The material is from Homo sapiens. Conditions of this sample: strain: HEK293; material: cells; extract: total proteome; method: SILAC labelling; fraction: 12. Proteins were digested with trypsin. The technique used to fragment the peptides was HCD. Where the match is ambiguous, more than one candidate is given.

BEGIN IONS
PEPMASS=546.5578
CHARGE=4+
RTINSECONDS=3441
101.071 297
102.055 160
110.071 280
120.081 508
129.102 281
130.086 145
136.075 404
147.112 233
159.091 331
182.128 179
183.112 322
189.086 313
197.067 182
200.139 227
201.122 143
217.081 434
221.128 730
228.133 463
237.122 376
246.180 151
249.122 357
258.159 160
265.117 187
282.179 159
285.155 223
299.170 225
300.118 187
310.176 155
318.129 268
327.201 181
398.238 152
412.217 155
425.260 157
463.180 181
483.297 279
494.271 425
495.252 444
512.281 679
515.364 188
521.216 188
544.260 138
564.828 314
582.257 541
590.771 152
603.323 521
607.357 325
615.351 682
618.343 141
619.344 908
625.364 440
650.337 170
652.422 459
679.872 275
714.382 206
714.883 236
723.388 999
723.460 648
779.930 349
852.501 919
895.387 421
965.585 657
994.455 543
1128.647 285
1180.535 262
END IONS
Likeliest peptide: QVVQGLLSETYLEAHRIVK, 99%
Molecular formula: C98H163N27O29
Share of listed intensity explained: 67%
Organism: Homo sapiens
Observed mass: 2182.202 Da
Peak assignments: y1 147.112 | y2 246.180 | y4 515.364 | y5 652.422 | y6 723.460 | y7 852.501 | y8 965.585 | y8++ 483.297 | y9 1128.647 | y9++ 564.828 | y10++ 615.351 | y11++ 679.872 | y12++ 723.388 | y13++ 779.930 | b2 228.133 | b3 327.201 | b5 512.281 | b6 625.364 | y1-H2O 129.102 | y1-NH3 130.086 | y12-H2O++ 714.382 | b3-NH3 310.176 | b5-H2O 494.271 | b5-NH3 495.252 | b6-H2O 607.357 | a1 101.071 | a2 200.139 | internal LS-H2O 183.112 | internal SE-CO 189.086 | internal LS 201.122 | internal SE 217.081 | internal TY-CO 237.122 | internal TY 265.117 | internal VQG 285.155 | internal QGL 299.170 | internal SET-H2O 300.118 | internal SET 318.129 | internal VQGL 398.238 | Imm-E 102.055 | Imm-H 110.071 | Imm-Y 136.075 | y12-H2O++ M+1 714.883